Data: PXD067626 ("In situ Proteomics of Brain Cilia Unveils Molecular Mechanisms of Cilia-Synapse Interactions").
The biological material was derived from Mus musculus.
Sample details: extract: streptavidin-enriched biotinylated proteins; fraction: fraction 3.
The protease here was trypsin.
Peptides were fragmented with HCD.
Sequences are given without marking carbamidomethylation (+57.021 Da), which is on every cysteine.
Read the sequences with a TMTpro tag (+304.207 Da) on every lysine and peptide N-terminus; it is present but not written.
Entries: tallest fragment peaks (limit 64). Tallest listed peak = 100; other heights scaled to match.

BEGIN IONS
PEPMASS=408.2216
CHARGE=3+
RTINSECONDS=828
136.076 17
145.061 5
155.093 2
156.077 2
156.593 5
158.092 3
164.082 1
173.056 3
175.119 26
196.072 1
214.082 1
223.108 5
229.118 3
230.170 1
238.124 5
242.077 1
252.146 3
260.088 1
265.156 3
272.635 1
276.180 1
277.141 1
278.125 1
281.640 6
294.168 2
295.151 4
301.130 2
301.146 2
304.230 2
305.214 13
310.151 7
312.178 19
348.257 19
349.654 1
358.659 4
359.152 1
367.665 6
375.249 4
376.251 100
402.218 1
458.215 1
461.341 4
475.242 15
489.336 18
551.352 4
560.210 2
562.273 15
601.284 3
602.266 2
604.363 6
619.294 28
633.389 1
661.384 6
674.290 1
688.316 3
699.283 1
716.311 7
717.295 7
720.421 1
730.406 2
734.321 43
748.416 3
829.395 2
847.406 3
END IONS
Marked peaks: 136.076 = immonium Y, 145.061 = int(GS), 156.593 = y2^2+, 158.092 = y1-17, 173.056 = int(N(deam)G), 175.119 = y1, 229.118 = int(IN(deam)), 238.124 = y3^2+, 242.077 = int(N(deam)GS-18), 260.088 = int(N(deam)GS), 272.635 = y4-18^2+, 281.640 = y4^2+, 294.168 = y2-18, 295.151 = y2-17, 301.130 = int(YH), 301.146 = y5-18^2+, 305.214 = tag ion, 310.151 = y5^2+, 312.178 = y2, 348.257 = a1, 358.659 = y6-18^2+, 359.152 = y6-17^2+, 367.665 = y6^2+, 376.251 = b1, 402.218 = p-18^3+, 458.215 = y3-17, 461.341 = a2, 475.242 = y3, 489.336 = b2, 562.273 = y4, 601.284 = y5-18, 602.266 = y5-17, 604.363 = b3, 619.294 = y5, 633.389 = a4, 661.384 = b4, 716.311 = y6-18, 717.295 = y6-17, 720.421 = a5, 730.406 = b5-18, 734.321 = y6, 748.416 = b5, 829.395 = y7-18, 847.406 = y7
First choice: AIN(deam)GSYHR
Confidence in the match: 99%
Elemental formula: C47[13C]7H84N14[15N]2O16
Precursor error: +0.2 ppm
Explained intensity: 91%
Cleavages seen: 7 of 7
From protein: LETM1 domain-containing protein 1 (Letmd1, Q924L1)
Species: Mus musculus
Order not fixed by the main ion series: none